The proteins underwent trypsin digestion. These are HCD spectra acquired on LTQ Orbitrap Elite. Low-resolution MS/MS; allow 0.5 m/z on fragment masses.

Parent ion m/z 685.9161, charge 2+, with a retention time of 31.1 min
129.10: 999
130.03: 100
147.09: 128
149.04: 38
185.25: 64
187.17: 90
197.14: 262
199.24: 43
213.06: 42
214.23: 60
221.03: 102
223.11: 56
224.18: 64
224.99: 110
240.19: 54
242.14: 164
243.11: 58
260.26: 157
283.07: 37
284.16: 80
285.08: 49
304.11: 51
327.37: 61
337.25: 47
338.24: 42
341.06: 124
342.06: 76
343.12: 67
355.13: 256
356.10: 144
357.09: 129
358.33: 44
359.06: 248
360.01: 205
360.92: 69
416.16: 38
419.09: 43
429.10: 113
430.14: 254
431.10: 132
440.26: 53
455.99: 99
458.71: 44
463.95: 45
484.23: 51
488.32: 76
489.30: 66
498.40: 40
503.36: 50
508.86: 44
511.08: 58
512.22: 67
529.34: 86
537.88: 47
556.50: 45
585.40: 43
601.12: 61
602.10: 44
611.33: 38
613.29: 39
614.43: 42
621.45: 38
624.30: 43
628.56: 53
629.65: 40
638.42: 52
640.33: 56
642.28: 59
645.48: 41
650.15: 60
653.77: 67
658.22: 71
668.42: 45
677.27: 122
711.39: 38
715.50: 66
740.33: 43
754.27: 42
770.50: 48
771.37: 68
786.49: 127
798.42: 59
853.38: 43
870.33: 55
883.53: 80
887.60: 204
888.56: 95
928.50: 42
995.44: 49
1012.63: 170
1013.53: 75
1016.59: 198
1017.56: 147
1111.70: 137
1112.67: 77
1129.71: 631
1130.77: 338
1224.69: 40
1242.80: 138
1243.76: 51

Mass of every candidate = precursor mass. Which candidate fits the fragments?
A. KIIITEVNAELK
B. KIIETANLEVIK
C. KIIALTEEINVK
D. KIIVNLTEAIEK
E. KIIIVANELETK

Select B (KIIETANLEVIK). b and y ions matched: 15 for A, 25 for B, 13 for C, 12 for D and 11 for E.

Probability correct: 99%
Peaks accounted for:
* 129.10 = y(1)-H2O+
* 1129.71 = y(10)+
* 1130.77 = y(10)+ iso1
* 887.60 = y(8)+
* 1016.59 = y(9)+
* 1012.63 = b(9)+
* 242.14 = b(2)+
* 260.26 = y(2)+
* 1017.56 = y(9)+ iso1
* 1242.80 = y(11)+
* 1111.70 = b(10)+
* 147.09 = y(1)+
* 786.49 = y(7)+
* 677.27 = prec-H2O++
* 888.56 = y(8)+ iso1
* 883.53 = b(8)+
* 488.32 = y(4)+
* 1013.53 = b(9)+ iso1
* 715.50 = y(6)+
* 224.18 = b(2)-H2O+
* 327.37 = a(3)+
* 214.23 = a(2)+
* 638.42 = b(6)-H2O+
* 1243.76 = y(11)+ iso1
* 770.50 = b(7)+
* 337.25 = b(3)-H2O+
* 508.86 = y(9)++
* 585.40 = b(5)+